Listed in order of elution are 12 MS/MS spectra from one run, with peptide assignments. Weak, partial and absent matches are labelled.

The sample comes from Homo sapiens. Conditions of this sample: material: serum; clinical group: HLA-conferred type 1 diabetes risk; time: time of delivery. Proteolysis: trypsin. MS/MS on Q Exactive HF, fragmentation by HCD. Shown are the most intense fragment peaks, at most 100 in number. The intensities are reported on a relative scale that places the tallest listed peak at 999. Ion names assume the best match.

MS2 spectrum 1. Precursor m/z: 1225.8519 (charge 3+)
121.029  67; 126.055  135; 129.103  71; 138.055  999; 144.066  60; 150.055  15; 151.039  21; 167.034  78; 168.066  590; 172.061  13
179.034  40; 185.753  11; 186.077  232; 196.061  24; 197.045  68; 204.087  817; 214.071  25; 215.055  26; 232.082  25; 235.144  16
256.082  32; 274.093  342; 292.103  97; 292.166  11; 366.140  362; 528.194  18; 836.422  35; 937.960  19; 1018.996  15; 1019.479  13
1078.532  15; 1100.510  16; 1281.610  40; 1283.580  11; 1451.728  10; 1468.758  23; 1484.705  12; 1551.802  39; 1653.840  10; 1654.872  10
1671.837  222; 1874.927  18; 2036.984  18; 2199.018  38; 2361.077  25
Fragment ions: nothing assigned
Suggested sequence: no peptide assigned

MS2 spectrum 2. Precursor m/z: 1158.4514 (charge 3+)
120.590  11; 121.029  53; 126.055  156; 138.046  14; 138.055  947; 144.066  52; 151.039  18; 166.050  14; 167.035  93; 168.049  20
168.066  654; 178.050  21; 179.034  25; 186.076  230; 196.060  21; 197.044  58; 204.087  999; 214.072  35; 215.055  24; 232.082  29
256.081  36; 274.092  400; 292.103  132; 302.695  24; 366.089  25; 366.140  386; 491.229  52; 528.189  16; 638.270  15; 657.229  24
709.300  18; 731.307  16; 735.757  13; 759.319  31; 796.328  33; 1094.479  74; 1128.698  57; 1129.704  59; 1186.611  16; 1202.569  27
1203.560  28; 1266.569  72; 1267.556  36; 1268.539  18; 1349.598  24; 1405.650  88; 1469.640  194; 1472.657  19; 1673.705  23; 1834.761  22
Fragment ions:
ion	m/z
HexNAc fragment	138.055
HexNAc fragment	144.066
HexNAc-2H2O	168.066
HexNAc-H2O	186.076
HexNAc	204.087
NeuAc-H2O	274.092
NeuAc	292.103
HexHexNAc	366.140
y4	491.229
Hex2HexNAc	528.189
y5	638.270
HexHexNAcNeuAc	657.229
y6	709.300
b7-NH3	759.319
y7	796.328
Y0	1266.569
Y1	1469.640
Y3	1834.761
Suggested sequence: LGN[+2204.7724]WSAM[+15.9949]PSC[+57.0215]K selected as M+2
Reliability: 0.90

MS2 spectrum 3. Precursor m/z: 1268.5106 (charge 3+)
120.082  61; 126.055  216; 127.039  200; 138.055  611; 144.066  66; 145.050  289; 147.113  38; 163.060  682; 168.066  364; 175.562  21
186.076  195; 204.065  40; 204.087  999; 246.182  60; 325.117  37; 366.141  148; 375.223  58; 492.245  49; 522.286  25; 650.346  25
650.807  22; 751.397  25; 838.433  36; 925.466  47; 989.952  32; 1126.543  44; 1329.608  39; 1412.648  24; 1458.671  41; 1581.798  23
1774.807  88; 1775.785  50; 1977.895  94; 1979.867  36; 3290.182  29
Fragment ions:
ion	m/z
F immonium	120.082
HexNAc fragment	138.055
HexNAc fragment	144.066
y1	147.113
HexNAc-2H2O	168.066
HexNAc-H2O	186.076
HexNAc	204.087
y2	246.182
HexHexNAc	366.141
y3	375.223
y4	522.286
y5	650.346
y6	751.397
y7	838.433
y8	925.466
y10	1126.543
Y0	1774.807
Y1	1977.895
Suggested sequence: FSDGLESN[+2026.6870]SSTQFEVK selected as M+2
Reliability: 0.90

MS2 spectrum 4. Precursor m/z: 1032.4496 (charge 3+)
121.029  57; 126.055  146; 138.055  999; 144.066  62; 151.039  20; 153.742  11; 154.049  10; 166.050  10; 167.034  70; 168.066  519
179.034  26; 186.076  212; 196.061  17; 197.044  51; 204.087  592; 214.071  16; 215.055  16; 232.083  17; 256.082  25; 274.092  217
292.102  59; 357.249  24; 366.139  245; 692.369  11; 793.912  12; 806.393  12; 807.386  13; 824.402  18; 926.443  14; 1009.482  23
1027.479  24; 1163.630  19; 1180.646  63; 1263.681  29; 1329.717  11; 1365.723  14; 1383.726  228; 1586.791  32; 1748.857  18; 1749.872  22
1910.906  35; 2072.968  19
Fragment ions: nothing assigned
Suggested sequence: no reliable match

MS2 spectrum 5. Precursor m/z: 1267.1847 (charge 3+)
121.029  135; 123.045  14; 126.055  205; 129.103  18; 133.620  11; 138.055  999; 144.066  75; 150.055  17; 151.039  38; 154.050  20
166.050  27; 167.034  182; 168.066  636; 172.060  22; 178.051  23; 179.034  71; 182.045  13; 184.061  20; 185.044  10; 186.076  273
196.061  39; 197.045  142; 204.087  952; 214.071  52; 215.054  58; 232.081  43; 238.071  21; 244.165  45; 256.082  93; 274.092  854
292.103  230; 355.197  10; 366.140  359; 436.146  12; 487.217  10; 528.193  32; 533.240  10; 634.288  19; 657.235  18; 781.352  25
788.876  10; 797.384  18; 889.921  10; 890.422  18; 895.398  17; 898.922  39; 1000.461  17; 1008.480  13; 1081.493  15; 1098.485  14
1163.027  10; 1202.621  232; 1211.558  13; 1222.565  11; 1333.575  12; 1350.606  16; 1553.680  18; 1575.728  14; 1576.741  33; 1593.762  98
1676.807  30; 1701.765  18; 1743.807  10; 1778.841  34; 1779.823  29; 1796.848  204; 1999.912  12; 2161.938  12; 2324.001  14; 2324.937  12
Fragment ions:
ion	m/z
y1-H2O	129.103
HexNAc fragment	138.055
HexNAc fragment	144.066
HexNAc-2H2O	168.066
HexNAc-H2O	186.076
HexNAc	204.087
y2	244.165
NeuAc-H2O	274.092
NeuAc	292.103
y3-H2O	355.197
HexHexNAc	366.140
b4	487.217
Hex2HexNAc	528.193
y4	533.240
y5	634.288
HexHexNAcNeuAc	657.235
y6	781.352
Y0++	797.384
y7	895.398
Y1++	898.922
Y2++	1000.461
y8	1008.480
Y3++	1081.493
y10	1222.565
b11-NH3	1333.575
b11	1350.606
Y0	1593.762
Y1	1796.848
Y2	1999.912
Y3	2161.938
Y4	2324.001
Suggested sequence: ENKDVLN[+2204.7724]FTC[+57.0215]EPK selected as M+1
Reliability: 0.90

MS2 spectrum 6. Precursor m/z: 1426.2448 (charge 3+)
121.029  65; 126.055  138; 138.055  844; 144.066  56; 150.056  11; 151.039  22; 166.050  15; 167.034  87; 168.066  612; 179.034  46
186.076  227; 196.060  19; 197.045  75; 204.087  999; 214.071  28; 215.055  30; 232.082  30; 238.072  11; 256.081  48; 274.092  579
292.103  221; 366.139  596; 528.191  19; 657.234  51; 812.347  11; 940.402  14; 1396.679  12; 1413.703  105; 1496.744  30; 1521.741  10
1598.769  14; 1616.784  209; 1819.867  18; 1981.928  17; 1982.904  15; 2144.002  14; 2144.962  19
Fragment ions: nothing assigned
Suggested sequence: no peptide assigned

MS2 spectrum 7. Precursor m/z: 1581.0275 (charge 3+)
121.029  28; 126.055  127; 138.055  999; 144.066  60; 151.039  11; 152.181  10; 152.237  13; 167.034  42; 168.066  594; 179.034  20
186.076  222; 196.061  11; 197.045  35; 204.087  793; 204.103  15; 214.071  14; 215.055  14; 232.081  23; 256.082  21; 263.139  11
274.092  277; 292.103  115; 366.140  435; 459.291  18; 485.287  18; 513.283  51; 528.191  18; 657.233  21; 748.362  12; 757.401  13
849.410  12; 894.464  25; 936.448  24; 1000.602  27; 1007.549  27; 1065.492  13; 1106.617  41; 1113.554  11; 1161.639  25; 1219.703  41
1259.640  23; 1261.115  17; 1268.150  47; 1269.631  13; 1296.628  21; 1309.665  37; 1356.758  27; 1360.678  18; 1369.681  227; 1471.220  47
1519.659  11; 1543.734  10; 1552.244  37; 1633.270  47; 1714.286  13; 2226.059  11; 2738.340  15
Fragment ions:
ion	m/z
HexNAc fragment	138.055
HexNAc fragment	144.066
HexNAc-2H2O	168.066
HexNAc-H2O	186.076
HexNAc	204.087
b2	263.139
NeuAc-H2O	274.092
NeuAc	292.103
HexHexNAc	366.140
y4	459.291
a4	485.287
b4	513.283
Hex2HexNAc	528.191
HexHexNAcNeuAc	657.233
y6	748.362
b6	757.401
y7	849.410
b7	894.464
y8	936.448
b8	1007.549
y9	1065.492
b9	1106.617
b10	1219.703
Y0++	1268.150
b11	1356.758
Y1++	1369.681
Y2++	1471.220
Y3++	1552.244
Y4++	1633.270
Suggested sequence: VYIHPFHLVIHN[+2204.7724]ESTC[+57.0215]EQLAK selected as M+1
Reliability: 0.90

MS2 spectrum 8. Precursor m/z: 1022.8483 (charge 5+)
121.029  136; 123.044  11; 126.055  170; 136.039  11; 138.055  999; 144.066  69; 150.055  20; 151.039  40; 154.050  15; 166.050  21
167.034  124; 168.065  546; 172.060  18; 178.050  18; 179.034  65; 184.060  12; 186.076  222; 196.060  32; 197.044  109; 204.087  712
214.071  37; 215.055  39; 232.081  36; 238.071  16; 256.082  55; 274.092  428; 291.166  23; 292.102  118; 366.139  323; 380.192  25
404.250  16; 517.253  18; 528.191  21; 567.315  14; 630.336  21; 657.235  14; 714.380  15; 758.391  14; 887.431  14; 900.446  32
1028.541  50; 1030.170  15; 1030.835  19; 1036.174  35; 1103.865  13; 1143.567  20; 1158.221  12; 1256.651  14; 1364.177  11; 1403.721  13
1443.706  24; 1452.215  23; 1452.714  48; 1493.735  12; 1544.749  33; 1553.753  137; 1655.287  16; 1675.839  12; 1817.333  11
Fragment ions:
ion	m/z
HexNAc fragment	138.055
HexNAc fragment	144.066
HexNAc-2H2O	168.065
HexNAc-H2O	186.076
HexNAc	204.087
NeuAc-H2O	274.092
y3	291.166
NeuAc	292.102
HexHexNAc	366.139
b3	380.192
y4	404.250
b4	517.253
Hex2HexNAc	528.191
y5	567.315
b5	630.336
HexHexNAcNeuAc	657.235
y6	714.380
b6	758.391
b7	887.431
y8	900.446
y9	1028.541
Y1+++	1036.174
Y2+++	1103.865
y10	1143.567
y11	1256.651
y12	1403.721
Y0++	1452.215
Y0++ M+1	1452.714
Y1++	1553.753
Y2++	1655.287
y15	1675.839
Suggested sequence: ELHHLQEQN[+2204.7724]VSNAFLDKGEFYIGSK selected as M+2
Reliability: 0.90

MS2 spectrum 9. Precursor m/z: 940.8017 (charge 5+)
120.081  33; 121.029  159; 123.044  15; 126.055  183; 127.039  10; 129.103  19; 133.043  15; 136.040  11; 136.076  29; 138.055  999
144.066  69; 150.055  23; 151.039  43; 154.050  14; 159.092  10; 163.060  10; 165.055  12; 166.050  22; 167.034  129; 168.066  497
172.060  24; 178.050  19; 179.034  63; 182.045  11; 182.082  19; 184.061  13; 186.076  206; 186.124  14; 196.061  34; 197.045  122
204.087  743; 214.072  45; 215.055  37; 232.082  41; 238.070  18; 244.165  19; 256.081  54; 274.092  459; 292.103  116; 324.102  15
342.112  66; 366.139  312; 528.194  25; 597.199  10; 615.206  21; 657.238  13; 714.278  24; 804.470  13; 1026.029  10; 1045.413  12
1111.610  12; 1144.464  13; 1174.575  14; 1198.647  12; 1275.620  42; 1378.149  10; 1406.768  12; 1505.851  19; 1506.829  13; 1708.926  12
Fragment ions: nothing assigned
Suggested sequence: no reliable match

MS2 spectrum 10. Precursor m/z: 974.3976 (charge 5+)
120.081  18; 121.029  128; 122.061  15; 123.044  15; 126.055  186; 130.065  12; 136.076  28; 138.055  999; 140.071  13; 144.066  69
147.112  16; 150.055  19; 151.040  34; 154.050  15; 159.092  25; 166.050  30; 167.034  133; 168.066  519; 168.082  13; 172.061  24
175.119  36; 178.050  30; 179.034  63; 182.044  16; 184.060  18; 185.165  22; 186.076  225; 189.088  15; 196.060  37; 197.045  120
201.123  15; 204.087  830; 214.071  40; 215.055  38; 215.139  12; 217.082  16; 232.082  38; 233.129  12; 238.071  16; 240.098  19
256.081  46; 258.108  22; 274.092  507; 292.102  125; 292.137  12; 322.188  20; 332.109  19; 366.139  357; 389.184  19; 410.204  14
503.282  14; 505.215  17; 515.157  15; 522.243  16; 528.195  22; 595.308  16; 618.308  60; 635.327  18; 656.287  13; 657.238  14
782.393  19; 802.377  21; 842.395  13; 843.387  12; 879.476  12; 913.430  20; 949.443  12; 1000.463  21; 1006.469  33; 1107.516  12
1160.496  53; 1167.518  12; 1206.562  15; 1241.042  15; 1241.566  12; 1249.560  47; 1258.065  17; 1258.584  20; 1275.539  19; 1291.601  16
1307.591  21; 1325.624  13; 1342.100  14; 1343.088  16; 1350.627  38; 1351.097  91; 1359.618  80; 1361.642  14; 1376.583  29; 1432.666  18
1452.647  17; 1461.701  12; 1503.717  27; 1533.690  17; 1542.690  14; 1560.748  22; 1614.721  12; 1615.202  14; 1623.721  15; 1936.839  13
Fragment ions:
ion	m/z
F immonium	120.081
HexNAc fragment	138.055
HexNAc fragment	144.066
HexNAc-2H2O	168.066
y1	175.119
HexNAc-H2O	186.076
internal TD-CO	189.088
internal VT	201.123
HexNAc	204.087
internal TD	217.082
b2-NH3	240.098
y2	322.188
HexHexNAc	366.139
b4-NH3	505.215
b4	522.243
Hex2HexNAc	528.195
y4	595.308
b5-NH3	618.308
b5	635.327
b6	782.393
y7	913.430
y8	1000.463
y9	1160.496
Y0++	1258.065
y10	1275.539
Y1++	1359.618
y11	1376.583
Suggested sequence: QQQHLFGSNVTDC[+57.0215]SGNFC[+57.0215]LFR with an N-glycan of about 2353 Da, composition not settled
Reliability: 0.90

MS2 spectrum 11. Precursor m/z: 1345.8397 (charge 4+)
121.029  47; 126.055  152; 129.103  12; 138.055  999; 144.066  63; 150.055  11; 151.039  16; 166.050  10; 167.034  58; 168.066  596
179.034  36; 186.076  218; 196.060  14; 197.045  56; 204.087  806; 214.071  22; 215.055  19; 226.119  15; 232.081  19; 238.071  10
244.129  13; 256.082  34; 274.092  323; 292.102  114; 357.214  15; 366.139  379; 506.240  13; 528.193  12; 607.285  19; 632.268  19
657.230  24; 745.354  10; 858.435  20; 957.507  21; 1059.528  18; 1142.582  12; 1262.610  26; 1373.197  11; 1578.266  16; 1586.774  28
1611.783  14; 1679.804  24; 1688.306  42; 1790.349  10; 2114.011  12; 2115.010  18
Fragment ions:
ion	m/z
y1-H2O	129.103
HexNAc fragment	138.055
HexNAc fragment	144.066
HexNAc-2H2O	168.066
HexNAc-H2O	186.076
HexNAc	204.087
b2-H2O	226.119
b2	244.129
NeuAc-H2O	274.092
NeuAc	292.102
b3	357.214
HexHexNAc	366.139
y4	506.240
Hex2HexNAc	528.193
y5	607.285
b5	632.268
HexHexNAcNeuAc	657.230
b6	745.354
b7	858.435
b8	957.507
y9	1059.528
b10	1142.582
y22-NH3++	1262.610
Y0++	1586.774
b14	1611.783
Y1++	1688.306
b18	2114.011
b18 M+1	2115.010
Suggested sequence: DKIC[+57.0215]DLLVANNHFAHFFAPQNLTNMNK plus an N-glycan near 2206 Da; its composition is open, taking the precursor as the M+2 isotope peak
Reliability: 0.90

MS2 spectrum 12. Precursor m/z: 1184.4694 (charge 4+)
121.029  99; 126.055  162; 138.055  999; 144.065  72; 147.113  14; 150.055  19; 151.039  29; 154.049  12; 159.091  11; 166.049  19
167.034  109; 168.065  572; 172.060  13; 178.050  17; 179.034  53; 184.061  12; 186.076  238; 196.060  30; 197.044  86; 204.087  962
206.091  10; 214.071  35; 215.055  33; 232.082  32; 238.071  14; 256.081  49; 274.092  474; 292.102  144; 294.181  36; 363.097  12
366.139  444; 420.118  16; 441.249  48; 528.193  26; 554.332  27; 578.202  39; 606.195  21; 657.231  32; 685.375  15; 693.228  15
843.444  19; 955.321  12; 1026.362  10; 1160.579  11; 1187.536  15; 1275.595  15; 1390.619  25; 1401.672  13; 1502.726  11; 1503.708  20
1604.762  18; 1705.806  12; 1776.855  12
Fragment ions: nothing assigned
Suggested sequence: no reliable match